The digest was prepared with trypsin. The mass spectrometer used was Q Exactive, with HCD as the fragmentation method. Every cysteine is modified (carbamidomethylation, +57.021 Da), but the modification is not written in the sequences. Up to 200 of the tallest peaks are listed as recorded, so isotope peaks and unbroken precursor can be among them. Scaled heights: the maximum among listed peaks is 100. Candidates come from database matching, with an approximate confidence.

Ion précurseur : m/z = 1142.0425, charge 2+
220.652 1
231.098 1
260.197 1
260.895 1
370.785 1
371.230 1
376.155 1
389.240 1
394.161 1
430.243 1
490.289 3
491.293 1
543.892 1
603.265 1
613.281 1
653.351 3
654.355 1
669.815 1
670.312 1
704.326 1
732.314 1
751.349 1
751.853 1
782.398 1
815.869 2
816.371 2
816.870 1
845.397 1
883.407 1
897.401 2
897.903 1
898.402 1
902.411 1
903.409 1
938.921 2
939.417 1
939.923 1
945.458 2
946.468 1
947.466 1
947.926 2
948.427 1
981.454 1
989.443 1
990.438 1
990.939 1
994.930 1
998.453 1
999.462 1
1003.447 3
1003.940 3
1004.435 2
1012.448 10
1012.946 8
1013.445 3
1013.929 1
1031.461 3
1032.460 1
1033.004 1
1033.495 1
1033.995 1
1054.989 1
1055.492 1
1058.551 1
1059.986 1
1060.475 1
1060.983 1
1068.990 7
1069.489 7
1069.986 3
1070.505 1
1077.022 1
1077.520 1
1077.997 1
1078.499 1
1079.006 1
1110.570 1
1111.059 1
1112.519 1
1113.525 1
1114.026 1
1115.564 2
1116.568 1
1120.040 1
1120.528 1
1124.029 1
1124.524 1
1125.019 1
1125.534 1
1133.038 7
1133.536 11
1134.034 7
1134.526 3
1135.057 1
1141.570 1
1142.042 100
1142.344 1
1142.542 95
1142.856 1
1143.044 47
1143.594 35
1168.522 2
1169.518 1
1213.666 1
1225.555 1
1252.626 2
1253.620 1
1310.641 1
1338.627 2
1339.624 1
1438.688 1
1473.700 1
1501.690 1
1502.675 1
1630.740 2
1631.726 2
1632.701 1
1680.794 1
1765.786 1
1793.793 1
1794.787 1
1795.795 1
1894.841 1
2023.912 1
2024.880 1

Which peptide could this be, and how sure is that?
{"MSGNGRELGEHGLYEYTELK": "secure, 99%"}

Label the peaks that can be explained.
TE internal: 231.098
y2: 260.197
y3-H2O: 371.230
y3: 389.240
EYT internal: 394.161
y4: 490.289
y4 iso1: 491.293
b6: 603.265
b12++: 613.281
y5: 653.351
y5 iso1: 654.355
b13++: 669.815
b13++ iso1: 670.312
b7: 732.314
b14++: 751.349
b14++ iso1: 751.853
y6: 782.398
b15++: 815.869
b15++ iso1: 816.371
b15++ iso2: 816.870
b8: 845.397
b16++: 897.401
b16++ iso1: 897.903
b16++ iso2: 898.402
b9: 902.411
b9 iso1: 903.409
b17-H2O++: 938.921
b17-H2O++ iso1: 939.417
b17-H2O++ iso2: 939.923
y7: 945.458
y7 iso1: 946.468
y7 iso2: 947.466
b17++: 947.926
b17++ iso1: 948.427
b18-H2O++: 1003.447
b18-H2O++ iso1: 1003.940
b18-H2O++ iso2: 1004.435
b18++: 1012.448
b18++ iso1: 1012.946
b18++ iso2: 1013.445
b10: 1031.461
b10 iso1: 1032.460
y18++: 1033.004
y8: 1058.551
b19-H2O++: 1059.986
b19-NH3++: 1060.475
b19-NH3++ iso1: 1060.983
b19++: 1068.990
b19++ iso1: 1069.489
b19++ iso2: 1069.986
y9: 1115.564
y9 iso1: 1116.568
p-H2O++: 1133.038
p-NH3++: 1133.536
p-NH3++ iso1: 1134.034
p-NH3++ iso2: 1134.526
p++: 1142.042
p++ iso1: 1142.542
p++ iso2: 1143.044
b11: 1168.522
b11 iso1: 1169.518
y10: 1252.626
y10 iso1: 1253.620
b13: 1338.627
b13 iso1: 1339.624
y12: 1438.688
a14: 1473.700
b14: 1501.690
b15: 1630.740
b16: 1793.793
b16 iso1: 1794.787
b16 iso2: 1795.795
b17: 1894.841

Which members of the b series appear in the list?
b6, b7, b8, b9, b10, b11, b12, b13, b14, b15, b16, b17, b18 and b19.